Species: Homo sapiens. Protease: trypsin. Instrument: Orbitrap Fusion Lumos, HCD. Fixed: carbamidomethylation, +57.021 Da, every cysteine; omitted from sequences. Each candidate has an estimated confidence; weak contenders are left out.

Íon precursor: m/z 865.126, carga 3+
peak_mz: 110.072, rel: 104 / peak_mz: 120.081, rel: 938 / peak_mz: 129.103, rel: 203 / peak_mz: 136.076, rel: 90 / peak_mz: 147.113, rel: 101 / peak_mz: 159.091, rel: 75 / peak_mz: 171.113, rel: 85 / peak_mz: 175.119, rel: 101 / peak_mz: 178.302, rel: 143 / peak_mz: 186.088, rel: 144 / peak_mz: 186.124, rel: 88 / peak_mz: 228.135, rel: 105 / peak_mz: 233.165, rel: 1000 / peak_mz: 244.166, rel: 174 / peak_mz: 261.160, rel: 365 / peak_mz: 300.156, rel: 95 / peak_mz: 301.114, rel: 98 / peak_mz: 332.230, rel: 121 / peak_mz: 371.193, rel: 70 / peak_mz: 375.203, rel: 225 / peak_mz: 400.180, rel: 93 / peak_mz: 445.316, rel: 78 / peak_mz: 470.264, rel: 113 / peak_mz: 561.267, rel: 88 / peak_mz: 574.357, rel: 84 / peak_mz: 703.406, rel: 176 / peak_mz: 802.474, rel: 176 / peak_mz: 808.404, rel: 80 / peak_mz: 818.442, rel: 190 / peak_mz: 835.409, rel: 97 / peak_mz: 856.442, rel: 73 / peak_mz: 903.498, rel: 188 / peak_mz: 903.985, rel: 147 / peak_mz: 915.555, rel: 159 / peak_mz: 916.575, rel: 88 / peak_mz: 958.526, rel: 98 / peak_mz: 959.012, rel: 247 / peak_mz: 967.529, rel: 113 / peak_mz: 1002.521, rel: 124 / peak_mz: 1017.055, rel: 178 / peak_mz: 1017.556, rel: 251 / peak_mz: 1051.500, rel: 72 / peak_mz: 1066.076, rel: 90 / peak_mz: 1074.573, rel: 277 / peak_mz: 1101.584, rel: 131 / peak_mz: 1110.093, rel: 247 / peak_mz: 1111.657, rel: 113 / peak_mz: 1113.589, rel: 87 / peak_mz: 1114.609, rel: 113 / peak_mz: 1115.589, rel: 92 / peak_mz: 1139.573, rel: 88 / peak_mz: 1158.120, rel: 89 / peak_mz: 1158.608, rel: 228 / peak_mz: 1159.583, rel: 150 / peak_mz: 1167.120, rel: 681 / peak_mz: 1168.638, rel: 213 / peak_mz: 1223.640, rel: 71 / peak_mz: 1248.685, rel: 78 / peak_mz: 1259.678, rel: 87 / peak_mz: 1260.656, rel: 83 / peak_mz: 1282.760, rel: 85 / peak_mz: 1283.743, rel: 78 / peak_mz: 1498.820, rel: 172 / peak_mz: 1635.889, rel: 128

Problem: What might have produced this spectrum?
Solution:
1) FLNADVQGIHSENGPVLVEELGKK | 0.99

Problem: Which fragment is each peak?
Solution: 110.072 (imm H), 120.081 (imm F), 129.103 (y1-H2O), 147.113 (y1), 171.113 (int. GI), 186.088 (int. NA), 186.124 (int. GK), 228.135 (int. LN), 233.165 (a2), 261.160 (b2), 300.156 (int. ELG), 301.114 (int. NAD), 332.230 (y3), 375.203 (b3), 445.316 (y4), 561.267 (b5), 574.357 (y5), 703.406 (y6), 802.474 (y7), 818.442 (y15^2), 903.498 (y17^2), 915.555 (y8), 958.526 (y18-H2O^2), 959.012 (y18-NH3^2), 967.529 (y18^2), 1017.055 (y19^2), 1017.556 (y19^2 iso1), 1066.076 (y20-NH3^2), 1074.573 (y20^2), 1101.584 (y21-NH3^2), 1110.093 (y21^2), 1111.657 (y10), 1158.120 (y22-H2O^2), 1158.608 (y22-NH3^2), 1167.120 (y22^2), 1223.640 (y23^2), 1282.760 (y12), 1498.820 (y14), 1635.889 (y15)

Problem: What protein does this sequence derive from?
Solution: OTU domain-containing protein 4 (OTUD4, Q01804), residues 300 to 323.

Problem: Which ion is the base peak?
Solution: m/z 233.165 is assigned as a2, that is, the first 2 residues (FL), charge 1+, minus CO.